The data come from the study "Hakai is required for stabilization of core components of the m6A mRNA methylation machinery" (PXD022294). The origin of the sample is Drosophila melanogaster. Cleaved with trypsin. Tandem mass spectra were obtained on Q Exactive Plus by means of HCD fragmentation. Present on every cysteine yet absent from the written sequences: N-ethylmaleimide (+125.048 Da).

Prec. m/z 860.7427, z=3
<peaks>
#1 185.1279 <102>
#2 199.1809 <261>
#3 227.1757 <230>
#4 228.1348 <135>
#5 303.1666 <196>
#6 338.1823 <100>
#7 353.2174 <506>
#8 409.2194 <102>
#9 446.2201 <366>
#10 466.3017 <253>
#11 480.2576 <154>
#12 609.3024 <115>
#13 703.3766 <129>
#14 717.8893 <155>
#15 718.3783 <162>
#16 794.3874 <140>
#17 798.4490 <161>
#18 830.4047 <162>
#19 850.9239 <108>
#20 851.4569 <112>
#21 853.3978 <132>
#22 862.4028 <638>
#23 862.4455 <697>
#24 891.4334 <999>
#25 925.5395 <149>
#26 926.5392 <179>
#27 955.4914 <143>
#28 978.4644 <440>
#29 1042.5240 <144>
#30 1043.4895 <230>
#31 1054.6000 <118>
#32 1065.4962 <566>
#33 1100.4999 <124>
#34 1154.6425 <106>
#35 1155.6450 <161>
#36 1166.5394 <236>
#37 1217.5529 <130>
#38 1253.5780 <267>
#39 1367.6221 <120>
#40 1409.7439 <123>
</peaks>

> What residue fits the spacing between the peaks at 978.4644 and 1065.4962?
Subtraction gives 87.0318, which matches the residue mass of serine (S) (87.0320).

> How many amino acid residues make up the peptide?
Length: 23 residues.

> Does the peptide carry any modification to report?
Yes. Present: oxidation on M9.

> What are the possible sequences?
LLAQNYSYM[Oxidation]LNSTSSPNAEAAYR (prob. 99%)

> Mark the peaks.
185.1279 → internal LA
199.1809 → a2
227.1757 → b2
228.1348 → internal LN
338.1823 → y2
409.2194 → y3
446.2201 → y8^2
480.2576 → y4
609.3024 → y5
703.3766 → b6
794.3874 → y7
891.4334 → y8
978.4644 → y9
1065.4962 → y10
1100.4999 → b9
1166.5394 → y11
1253.5780 → y12
1367.6221 → y13

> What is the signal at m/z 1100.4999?
The identity of the m/z 1100.4999 peak is b9: the first 9 residues (LLAQNYSYM), charge 1+.

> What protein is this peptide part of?
Signal transducer and transcription activator (Stat92E, Q24151), residues 213 to 235.

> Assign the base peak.
m/z 891.4334 is identified as y8, representing the last 8 residues (PNAEAAYR), charge 1+.

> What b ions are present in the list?
b2, b6 and b9.